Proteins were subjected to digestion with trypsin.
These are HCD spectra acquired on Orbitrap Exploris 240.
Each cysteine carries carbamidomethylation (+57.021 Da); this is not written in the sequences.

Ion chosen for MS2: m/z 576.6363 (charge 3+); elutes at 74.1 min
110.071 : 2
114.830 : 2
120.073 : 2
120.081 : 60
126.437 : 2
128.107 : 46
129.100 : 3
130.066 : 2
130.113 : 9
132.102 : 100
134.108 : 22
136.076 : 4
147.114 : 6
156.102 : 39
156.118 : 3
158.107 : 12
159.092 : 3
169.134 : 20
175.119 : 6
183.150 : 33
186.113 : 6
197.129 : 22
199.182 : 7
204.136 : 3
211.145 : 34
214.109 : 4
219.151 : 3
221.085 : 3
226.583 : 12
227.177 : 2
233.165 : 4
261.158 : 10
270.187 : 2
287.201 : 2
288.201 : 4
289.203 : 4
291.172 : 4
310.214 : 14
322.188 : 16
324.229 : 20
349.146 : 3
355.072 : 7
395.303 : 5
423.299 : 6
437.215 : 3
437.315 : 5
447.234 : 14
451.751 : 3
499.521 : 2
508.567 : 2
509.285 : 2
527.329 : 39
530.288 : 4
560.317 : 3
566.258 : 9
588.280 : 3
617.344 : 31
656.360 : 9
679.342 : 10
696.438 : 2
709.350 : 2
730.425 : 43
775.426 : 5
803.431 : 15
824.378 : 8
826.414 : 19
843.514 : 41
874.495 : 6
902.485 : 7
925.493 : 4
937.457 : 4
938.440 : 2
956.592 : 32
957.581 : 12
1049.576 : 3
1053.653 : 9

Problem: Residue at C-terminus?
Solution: Arginine, i.e. R.

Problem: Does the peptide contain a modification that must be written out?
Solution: The answer is no.

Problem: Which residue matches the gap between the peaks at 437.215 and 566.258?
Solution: A residue mass of 129.043, that of glutamate (E), matches the observed gap of 129.043.

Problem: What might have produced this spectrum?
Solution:
1. RPPSAFFVFLEDFR: confident

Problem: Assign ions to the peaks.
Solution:
imm(F)	120.081
y6	826.414
y2	322.188
b7	803.431
y5	679.342
b6	656.360
y4	566.258
b8	902.485
y1	175.119
a8	874.495
a7	775.426
y7	925.493
b8++	451.751
y3	437.215
b5	509.285
Probably mixed in: VPLILGIWGGK [z=2] - y1 147.114, b2 197.129, y2 204.136, y3 261.158, b3 310.214, b4 423.299, y4 447.234, y5 560.317, y6 617.344, y7 730.425, y8 843.514, y9 956.592, y10 1053.653